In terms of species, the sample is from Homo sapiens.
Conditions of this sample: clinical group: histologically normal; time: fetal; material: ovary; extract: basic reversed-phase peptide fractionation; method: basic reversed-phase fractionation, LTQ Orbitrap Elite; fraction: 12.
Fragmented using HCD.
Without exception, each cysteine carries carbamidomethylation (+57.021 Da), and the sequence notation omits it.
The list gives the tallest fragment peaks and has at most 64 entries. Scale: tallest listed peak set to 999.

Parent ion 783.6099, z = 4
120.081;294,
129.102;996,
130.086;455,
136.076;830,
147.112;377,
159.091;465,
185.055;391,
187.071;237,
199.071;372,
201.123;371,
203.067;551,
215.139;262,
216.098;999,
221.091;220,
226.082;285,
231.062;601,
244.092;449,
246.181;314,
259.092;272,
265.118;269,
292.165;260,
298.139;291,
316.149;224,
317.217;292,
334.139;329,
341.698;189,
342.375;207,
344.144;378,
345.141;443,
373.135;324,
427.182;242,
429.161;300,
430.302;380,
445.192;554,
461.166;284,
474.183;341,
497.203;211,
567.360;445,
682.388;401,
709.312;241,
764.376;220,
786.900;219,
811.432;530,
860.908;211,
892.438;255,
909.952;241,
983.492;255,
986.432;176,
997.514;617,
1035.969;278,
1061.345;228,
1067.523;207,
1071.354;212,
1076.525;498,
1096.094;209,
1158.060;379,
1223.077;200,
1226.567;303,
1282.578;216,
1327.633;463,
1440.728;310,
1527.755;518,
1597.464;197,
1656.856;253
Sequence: DDITNEEYGEFYKSLTNDWEDHLAVK (near certain, 99%)
Precursor error: +2.0 ppm
Matched intensity: 78%
Source protein: Heat shock protein HSP 90-alpha (HSP90AA1, P07900)
Protein's organism: Homo sapiens
Measured neutral mass: 3130.410 Da
Order taken from the database: N5-E7, G9-E10, Y12-K13, N17-D18
Peak labels: 120.081: Imm-F, 129.102: y1-H2O, 130.086: y1-NH3, 136.076: Imm-Y, 147.112: y1, 159.091: Imm-W, 187.071: int. GE, 201.123: int. SL, 203.067: a2, 215.139: int. IT, 216.098: int. TN, 221.091: int. YG, 226.082: int. NE-H2O, 231.062: b2, 244.092: int. NE, 246.181: y2, 259.092: int. EE, 292.165: int. YK, 316.149: a3, 317.217: y3, 334.139: int. GEF, 341.698: y6^2, 344.144: b3, 345.141: int. TNE, 373.135: int. NEE, 427.182: b4-H2O, 430.302: y4, 445.192: b4, 474.183: int. TNEE, 497.203: int. YGEF, 567.360: y5, 682.388: y6, 764.376: y13^2, 811.432: y7, 909.952: y15^2, 983.492: y16^2, 997.514: y8, 1067.523: y18-H2O^2, 1076.525: y18^2, 1158.060: y19^2, 1226.567: y10, 1327.633: y11, 1440.728: y12, 1527.755: y13